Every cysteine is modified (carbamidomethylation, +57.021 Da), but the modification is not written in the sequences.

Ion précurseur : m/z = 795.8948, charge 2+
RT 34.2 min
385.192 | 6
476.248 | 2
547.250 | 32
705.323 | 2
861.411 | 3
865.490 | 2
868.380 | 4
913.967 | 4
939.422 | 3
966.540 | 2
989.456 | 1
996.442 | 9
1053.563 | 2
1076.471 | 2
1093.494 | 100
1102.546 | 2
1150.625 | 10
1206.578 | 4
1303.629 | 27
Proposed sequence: SSLPIPGAYNDETAR
Match confidence: secure
Other possibilities: none
Modified residues: none | Molecular formula: C68H107N19O25 | Precursor mass error: +4.1 ppm | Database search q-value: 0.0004 | Measured neutral mass: 1589.775 Da | Order not fixed by the main ion series: S1-L3, N10-D11, E12-R15
Labelled peaks:
  476.248 y4
  547.250 y10²⁺
  705.323 y6
  868.380 y7
  939.422 y8
  996.442 y9
  1076.471 y10-NH3
  1093.494 y10
  1206.578 y11
  1303.629 y12

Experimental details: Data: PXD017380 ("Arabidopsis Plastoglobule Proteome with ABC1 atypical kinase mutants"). The sample is from Arabidopsis thaliana. Sample details: strain: Col-0; time: 2.5 weeks growth; medium: soil, 16 hour photoperiod. Digestion: trypsin. The instrument in this experiment was Q Exactive.